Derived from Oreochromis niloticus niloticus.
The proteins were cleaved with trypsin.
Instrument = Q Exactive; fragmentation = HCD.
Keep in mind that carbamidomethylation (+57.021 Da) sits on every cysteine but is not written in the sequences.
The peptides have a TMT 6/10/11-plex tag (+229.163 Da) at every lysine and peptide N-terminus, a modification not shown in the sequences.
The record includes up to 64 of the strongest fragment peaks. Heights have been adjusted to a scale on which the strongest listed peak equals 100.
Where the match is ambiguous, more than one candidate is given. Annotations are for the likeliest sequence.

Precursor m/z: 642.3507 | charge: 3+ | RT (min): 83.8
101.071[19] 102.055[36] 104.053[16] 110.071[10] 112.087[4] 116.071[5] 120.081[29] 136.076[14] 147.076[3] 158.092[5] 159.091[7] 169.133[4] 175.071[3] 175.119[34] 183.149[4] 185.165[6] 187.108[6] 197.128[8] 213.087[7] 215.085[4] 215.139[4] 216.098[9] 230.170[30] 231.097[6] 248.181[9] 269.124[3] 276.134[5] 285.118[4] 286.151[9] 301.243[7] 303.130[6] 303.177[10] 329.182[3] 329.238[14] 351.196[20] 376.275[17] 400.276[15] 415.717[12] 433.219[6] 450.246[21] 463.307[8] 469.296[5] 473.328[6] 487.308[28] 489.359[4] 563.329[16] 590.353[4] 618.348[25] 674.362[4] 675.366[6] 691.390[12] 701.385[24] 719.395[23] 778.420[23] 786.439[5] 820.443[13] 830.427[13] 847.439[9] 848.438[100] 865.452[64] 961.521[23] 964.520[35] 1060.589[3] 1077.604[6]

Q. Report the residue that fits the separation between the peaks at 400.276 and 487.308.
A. For a gap of 87.032, the match is serine (S), with residue mass 87.032.

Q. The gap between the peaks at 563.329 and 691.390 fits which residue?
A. Gap 128.061: glutamine (Q), residue mass 128.059.

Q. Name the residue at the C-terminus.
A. R (arginine).

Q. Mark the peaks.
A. immonium Q 101.071, immonium E 102.055, immonium M 104.053, immonium R-NH3 112.087, immonium F 120.081, SS-CO internal 147.076, y1-NH3 158.092, SS internal 175.071, y1 175.119, VS internal 187.108, TE-H2O internal 213.087, SQ internal 216.098, cleaved tag 230.170, TE internal 231.097, FQ internal 276.134, SSQ-H2O internal 285.118, y2-NH3 286.151, a1 301.243, SSQ internal 303.130, y2 303.177, SQL internal 329.182, b1 329.238, b2 400.276, y3-NH3 433.219, y3 450.246, b3-H2O 469.296, b3 487.308, y4 563.329, a4 590.353, b4 618.348, y5-NH3 674.362, y5 691.390, b5-H2O 701.385, b5 719.395, y6 778.420, a6 820.443, b6-H2O 830.427, y7-H2O 847.439, b6 848.438, y7 865.452, b7 961.521, y8 964.520, b8 1060.589, y9 1077.604

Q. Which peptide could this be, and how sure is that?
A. VASMTEIVSSQLFQR (99%)